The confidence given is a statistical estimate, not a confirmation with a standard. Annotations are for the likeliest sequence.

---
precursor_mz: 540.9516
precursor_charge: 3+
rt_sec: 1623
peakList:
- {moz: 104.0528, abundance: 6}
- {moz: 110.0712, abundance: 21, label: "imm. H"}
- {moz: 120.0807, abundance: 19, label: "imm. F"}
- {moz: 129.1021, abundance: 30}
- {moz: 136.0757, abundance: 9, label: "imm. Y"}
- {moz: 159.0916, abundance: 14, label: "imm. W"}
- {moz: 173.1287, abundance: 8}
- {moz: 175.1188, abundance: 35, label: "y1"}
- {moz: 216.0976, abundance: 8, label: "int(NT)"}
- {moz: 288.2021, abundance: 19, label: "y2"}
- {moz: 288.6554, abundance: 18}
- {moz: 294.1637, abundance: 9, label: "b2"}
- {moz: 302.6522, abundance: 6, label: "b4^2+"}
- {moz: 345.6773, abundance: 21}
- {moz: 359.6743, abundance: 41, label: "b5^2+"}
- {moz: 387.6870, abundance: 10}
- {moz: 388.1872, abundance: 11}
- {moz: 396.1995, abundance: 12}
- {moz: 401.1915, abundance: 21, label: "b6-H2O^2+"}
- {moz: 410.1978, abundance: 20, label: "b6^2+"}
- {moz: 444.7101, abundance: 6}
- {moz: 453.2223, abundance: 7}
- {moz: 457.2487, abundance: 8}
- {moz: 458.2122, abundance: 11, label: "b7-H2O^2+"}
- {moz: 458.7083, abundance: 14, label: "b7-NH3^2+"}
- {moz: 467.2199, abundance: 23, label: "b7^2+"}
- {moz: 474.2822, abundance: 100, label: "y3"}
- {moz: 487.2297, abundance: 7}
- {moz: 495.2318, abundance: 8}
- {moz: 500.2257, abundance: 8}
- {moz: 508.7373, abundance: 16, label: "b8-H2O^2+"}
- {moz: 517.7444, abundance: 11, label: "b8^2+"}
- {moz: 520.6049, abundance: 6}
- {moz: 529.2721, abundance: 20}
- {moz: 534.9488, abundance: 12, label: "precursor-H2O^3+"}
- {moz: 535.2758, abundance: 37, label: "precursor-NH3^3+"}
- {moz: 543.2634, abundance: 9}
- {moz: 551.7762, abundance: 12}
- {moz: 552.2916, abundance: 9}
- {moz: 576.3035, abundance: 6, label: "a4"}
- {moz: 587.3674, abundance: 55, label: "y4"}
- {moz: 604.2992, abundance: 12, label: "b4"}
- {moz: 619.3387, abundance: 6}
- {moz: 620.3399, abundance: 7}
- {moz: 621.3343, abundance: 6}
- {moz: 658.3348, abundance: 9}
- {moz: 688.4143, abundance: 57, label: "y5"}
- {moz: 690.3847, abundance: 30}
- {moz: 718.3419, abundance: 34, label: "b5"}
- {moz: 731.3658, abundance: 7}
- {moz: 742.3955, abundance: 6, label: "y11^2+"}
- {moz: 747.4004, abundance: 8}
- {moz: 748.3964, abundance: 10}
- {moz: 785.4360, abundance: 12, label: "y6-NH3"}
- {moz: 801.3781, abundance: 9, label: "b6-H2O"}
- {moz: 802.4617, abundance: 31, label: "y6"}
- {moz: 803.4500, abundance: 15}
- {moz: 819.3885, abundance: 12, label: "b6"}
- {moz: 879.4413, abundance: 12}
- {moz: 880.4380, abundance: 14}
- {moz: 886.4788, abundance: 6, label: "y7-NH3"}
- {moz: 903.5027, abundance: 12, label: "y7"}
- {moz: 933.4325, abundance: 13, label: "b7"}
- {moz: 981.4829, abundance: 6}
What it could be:
1. HRYFNTNTLWIR (0.99)
Precursor mass error: +0.5 ppm
Matched intensity: 67%
Cleavages seen: 10 of 11
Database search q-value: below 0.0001
Protein: UTP--glucose-1-phosphate uridylyltransferase (Amuc_1741, B2UMK3)
Protein positions: 284-295
Precursor neutral mass: 1619.833 Da

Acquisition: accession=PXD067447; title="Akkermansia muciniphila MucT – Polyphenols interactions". The sample derives from Akkermansia muciniphila ATCC BAA-835. Sample conditions: strain: MucT (ATCC BAA-835); material: cells; medium: basal medium; treatment: vehicle control; time: 21 h. Proteins were subjected to digestion with trypsin. Instrument: Orbitrap Exploris 480 (fragmentation by HCD).